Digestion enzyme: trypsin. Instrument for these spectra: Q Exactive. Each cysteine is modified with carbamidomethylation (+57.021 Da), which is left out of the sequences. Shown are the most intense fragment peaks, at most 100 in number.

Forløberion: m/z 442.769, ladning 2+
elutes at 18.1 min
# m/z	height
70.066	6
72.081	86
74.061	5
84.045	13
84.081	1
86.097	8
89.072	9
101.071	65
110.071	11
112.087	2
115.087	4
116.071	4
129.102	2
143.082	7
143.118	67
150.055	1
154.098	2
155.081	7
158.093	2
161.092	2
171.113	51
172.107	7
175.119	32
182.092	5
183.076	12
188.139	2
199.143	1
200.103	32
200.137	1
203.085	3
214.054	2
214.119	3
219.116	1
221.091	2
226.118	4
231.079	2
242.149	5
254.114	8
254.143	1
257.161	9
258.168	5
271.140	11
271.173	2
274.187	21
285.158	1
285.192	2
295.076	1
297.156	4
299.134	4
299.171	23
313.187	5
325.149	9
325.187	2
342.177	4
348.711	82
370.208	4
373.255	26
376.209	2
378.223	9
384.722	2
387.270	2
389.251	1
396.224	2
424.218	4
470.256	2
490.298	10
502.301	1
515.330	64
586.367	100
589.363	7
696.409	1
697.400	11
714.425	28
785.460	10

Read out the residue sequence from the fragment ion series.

From precursor m/z 442.769 and charge 2+, the neutral mass comes to 883.523 Da.

y-ion series, C-terminus onward, starting at 19.018 (water plus a proton):
y1 175.119: +156.101 = R
y2 274.187: +99.068 = V
y3 373.255: +99.068 = V
y5 515.330: +142.075 = a gap consistent with A + A
y6 586.367: +71.037 = A
y7 714.425: +128.058 = Q
y8 785.460: +71.035 = A
What remains between the final y ion and the whole peptide (MH+)? 99.07 = V

b ions, from the N-terminus, starting at a proton (1.007):
b2 171.113: +170.106 = possibly A + V, or G + L/I
b3 299.171: +128.058 = Q
b4 370.208: +71.037 = A

Putting the steps together: VAQA[gap 142.075]VVR. This is not a full sequence.

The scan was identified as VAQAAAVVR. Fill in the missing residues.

The gap of 142.075 is AA, calculated 142.074.
The peptide's calculated mass is 883.524 Da.

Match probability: 0.99
Ion assignments: imm(V) = 72.081, imm(Q-NH3) = 84.045, imm(Q) = 101.071, imm(R-NH3) = 112.087, internal-AA-CO = 115.087, internal-AA = 143.082, a2 = 143.118, y1-NH3 = 158.093, b2 = 171.113, internal-AQ-CO = 172.107, y1 = 175.119, internal-VV = 199.143, internal-AQ = 200.103, internal-AAA = 214.119, internal-AAV = 242.149, y2-NH3 = 257.161, y5++ = 258.168, internal-AQA = 271.140, a3 = 271.173, y2 = 274.187, b3 = 299.171, internal-AAAV = 313.187, internal-AQAA = 342.177, b4 = 370.208, y3 = 373.255, y8-NH3++ = 384.722, b5-NH3 = 424.218, y5 = 515.330, y6 = 586.367, y7-NH3 = 697.400, y7 = 714.425, y8 = 785.460